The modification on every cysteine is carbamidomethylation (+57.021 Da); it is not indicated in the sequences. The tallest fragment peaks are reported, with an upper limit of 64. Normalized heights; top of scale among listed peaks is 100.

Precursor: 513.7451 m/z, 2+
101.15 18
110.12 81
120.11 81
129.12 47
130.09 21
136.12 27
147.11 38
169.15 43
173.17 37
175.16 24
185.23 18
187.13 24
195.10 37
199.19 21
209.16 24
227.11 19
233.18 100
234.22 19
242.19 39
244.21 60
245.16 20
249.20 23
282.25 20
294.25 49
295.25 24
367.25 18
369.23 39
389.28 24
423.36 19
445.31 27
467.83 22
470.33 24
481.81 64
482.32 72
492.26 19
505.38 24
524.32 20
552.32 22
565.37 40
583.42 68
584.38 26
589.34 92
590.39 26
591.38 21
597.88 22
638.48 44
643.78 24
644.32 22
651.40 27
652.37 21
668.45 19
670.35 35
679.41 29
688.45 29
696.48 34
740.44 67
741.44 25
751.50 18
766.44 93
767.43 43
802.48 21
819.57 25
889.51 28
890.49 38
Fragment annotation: 129.12 = y1-H2O | 147.11 = y1 | 233.18 = a2 | 294.25 = y2 | 423.36 = y3 | 552.32 = y4 | 651.40 = y5 | 766.44 = y6 | 767.43 = y6 M+1
Rank 1: M[Oxidation]IDVEEFK
Match confidence: 0.99
PTMs: oxidation on M1
Elemental formula: C45H71N9O16S
Precursor mass error: +1.7 ppm
Bonds covered: 6 of 7
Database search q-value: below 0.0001
Source protein: Uncharacterized protein (Nmar_1759, A9A3V5)
Protein positions: 1-8
Neutral mass: 1025.476 Da

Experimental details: The sample is from Nitrosopumilus maritimus SCM1. The study asks how growth temperature and iron availability interact to shape iron requirements and iron use efficiency in the marine ammonia-oxidizing archaeon Nitrosopumilus maritimus SCM1. Cultures were grown at 23, 27 and 32 °C under low-iron (250 nM) and high-iron (1.25 µM) conditions, and whole-cell proteomes were compared. Experimental condition: strain: SCM1; material: whole cells; medium: trace metal clean medium with 1 mM ammonia. Proteins were digested with trypsin. Data were collected on Orbitrap Fusion. Fragment tolerance: 0.5 m/z.